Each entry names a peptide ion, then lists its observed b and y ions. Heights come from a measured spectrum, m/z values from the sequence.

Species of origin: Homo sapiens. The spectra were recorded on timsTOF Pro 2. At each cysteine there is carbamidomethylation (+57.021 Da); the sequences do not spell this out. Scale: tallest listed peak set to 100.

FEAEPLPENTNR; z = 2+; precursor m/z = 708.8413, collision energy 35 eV
348.155: 39 = b3 | 390.210: 55 = y3
477.198: 29 = b4 | 504.252: 52 = y4
687.335: 75 = b6 | 730.348: 100 = y6
843.432: 57 = y7 | 940.485: 54 = y8
1069.527: 22 = y9 | 1140.564: 32 = y10

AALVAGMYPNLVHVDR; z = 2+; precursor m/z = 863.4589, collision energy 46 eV
256.166: 55 = b3 | 290.146: 6 = y2
355.234: 76 = b4 | 389.214: 64 = y3
426.271: 44 = b5 | 483.293: 28 = b6
526.273: 100 = y4 | 614.333: 49 = b7
625.342: 50 = y5 | 738.426: 55 = y6
852.469: 6 = y7 | 949.521: 88 = y8
1101.576: 38 = b11 | 1112.585: 28 = y9
1243.625: 28 = y10 | 1300.647: 47 = y11
1337.703: 38 = b13 | 1371.684: 59 = y12
1470.752: 38 = y13

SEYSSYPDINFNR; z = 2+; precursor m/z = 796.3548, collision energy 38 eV
217.082: 74 = b2 | 380.145: 24 = b3
467.177: 66 = b4 | 550.273: 32 = y4
554.209: 35 = b5 | 663.357: 27 = y5
717.273: 34 = b6 | 778.384: 28 = y6
875.437: 100 = y7 | 1038.500: 41 = y8
1125.532: 24 = y9 | 1212.564: 30 = y10
1375.628: 27 = y11

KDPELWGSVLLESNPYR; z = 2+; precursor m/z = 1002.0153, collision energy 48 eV
341.182: 83 = b3 | 435.235: 100 = y3
583.309: 83 = b5 | 636.310: 35 = y5
765.353: 81 = y6 | 769.388: 61 = b6
826.409: 83 = b7 | 878.437: 53 = y7
991.521: 58 = y8 | 1012.510: 59 = b9
1090.589: 27 = y9 | 1125.594: 90 = b10
1177.621: 35 = y10 | 1234.643: 40 = y11
1420.722: 73 = y12 | 1568.796: 40 = b14

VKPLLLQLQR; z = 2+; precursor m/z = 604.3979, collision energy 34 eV
544.320: 35 = y4 | 657.404: 86 = y5
770.488: 41 = y6 | 883.572: 47 = y7
980.625: 100 = y8

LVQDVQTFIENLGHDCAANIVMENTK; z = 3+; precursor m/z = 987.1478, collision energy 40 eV
341.218: 61 = b3 | 362.203: 45 = y3
456.245: 66 = b4 | 555.314: 45 = b5
622.286: 50 = y5 | 683.372: 81 = b6
721.355: 78 = y6 | 784.420: 100 = b7
834.439: 42 = y7 | 893.914: 89 = y16(2+)
931.488: 23 = b8 | 948.482: 37 = y8
958.435: 55 = y17(2+) | 970.962: 39 = b17(2+)
1014.977: 39 = y18(2+) | 1088.512: 50 = y19(2+)
1139.036: 38 = y20(2+) | 1203.065: 99 = y21(2+)
1250.587: 32 = y11 | 1252.599: 29 = y22(2+)
1310.113: 38 = y23(2+) | 1374.142: 51 = y24(2+)
1502.673: 42 = y13

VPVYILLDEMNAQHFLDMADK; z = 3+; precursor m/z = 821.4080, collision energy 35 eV
296.197: 65 = b3 | 459.260: 38 = b4
464.217: 59 = y4 | 572.344: 61 = b5
579.244: 78 = y5 | 685.428: 32 = b6
692.328: 34 = y6 | 710.821: 69 = y12(2+)
775.342: 62 = y13(2+) | 798.512: 69 = b7
812.414: 100 = b14(2+) | 832.856: 50 = y14(2+)
839.397: 34 = y7 | 889.398: 63 = y15(2+)
945.940: 59 = y16(2+) | 976.456: 50 = y8
1000.003: 31 = b17(2+) | 1002.482: 80 = y17(2+)
1084.014: 76 = y18(2+) | 1104.514: 73 = y9
1133.548: 31 = y19(2+) | 1175.551: 14 = y10
1289.594: 53 = y11 | 1664.704: 30 = y14

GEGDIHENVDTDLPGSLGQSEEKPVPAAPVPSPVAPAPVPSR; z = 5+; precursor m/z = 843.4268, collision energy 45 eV
359.204: 41 = y3 | 397.730: 32 = y8(2+)
458.272: 42 = y4 | 476.212: 42 = b9(2+)
495.790: 39 = y10(2+) | 539.306: 19 = y11(2+)
555.325: 36 = y5 | 584.249: 9 = b11(2+)
587.833: 47 = y12(2+) | 609.263: 22 = b6
626.362: 22 = y6 | 641.763: 65 = b12(2+)
685.893: 68 = y14(2+) | 723.415: 100 = y7
738.305: 29 = b7 | 794.452: 37 = y8
852.348: 40 = b8 | 893.520: 23 = y9
951.417: 26 = b9 | 990.573: 48 = y10
1011.456: 34 = b20(2+) | 1066.444: 8 = b10
1077.605: 29 = y11 | 1174.658: 28 = y12
1282.518: 24 = b12 | 1395.602: 30 = b13